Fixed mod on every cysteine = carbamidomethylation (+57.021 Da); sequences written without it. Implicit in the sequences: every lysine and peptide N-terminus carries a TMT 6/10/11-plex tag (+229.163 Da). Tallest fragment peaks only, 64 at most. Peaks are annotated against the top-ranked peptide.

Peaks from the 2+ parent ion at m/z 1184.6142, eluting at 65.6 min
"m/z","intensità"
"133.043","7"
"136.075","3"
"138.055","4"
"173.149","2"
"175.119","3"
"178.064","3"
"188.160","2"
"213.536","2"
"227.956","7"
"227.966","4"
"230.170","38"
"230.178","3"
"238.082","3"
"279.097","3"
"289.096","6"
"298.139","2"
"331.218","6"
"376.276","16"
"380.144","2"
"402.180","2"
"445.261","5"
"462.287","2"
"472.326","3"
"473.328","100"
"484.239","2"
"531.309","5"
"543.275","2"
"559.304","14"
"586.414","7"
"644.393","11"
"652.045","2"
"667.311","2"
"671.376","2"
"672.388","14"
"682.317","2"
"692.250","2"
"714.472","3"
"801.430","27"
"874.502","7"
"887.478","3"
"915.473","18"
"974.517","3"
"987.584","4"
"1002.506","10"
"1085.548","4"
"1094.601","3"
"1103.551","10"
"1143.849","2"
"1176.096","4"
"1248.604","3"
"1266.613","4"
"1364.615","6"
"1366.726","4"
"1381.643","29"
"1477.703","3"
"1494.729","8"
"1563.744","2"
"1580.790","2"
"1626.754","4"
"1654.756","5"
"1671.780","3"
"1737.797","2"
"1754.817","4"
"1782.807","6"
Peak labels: [(473.328, "y2"), (230.170, "whole tag"), (1381.643, "b10"), (801.430, "b5"), (915.473, "b6"), (376.276, "y1"), (559.304, "b3"), (672.388, "b4"), (644.393, "a4"), (1103.551, "b8"), (1002.506, "b7"), (1494.729, "b11"), (586.414, "y3"), (874.502, "y5"), (133.043, "C(cam) immonium"), (1782.807, "b13"), (289.096, "int. CQ"), (1364.615, "b10-NH3"), (331.218, "b1"), (1654.756, "b12"), (445.261, "b2"), (531.309, "a3"), (987.584, "y6"), (1266.613, "b9"), (1626.754, "a12"), (1085.548, "b8-H2O"), (1176.096, "precursor-NH3++"), (1366.726, "y9"), (1754.817, "a13"), (136.075, "Y immonium"), (1477.703, "b11-NH3"), (714.472, "y4"), (887.478, "a6"), (1248.604, "b9-H2O"), (279.097, "int. YD"), (380.144, "int. TYD"), (402.180, "int. LCQ")]
First choice: TNNLENSTYDLCQIPK, 99%
Modified residues: only the fixed ones
Chemical formula: C96[13C]8H168N24[15N]2O34S
Error: -0.3 ppm
Backbone bonds with an ion: 15 of 15
Protein match: Coatomer subunit alpha (alphaCOP, O77285)
Position in protein: 385-400
Taxon: Drosophila melanogaster
Order not shown by the fragments: none

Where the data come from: The sample was sourced from Drosophila melanogaster. The sample: material: embryos; time: 18-24 h after egg laying; extract: anti-HA immunoprecipitation; mixed conditions: BRWD3-HA IP and Oregon-R control IP, 3 replicates each. Digested with trypsin. The fragmentation method was HCD, and the measurements were made on Orbitrap Fusion.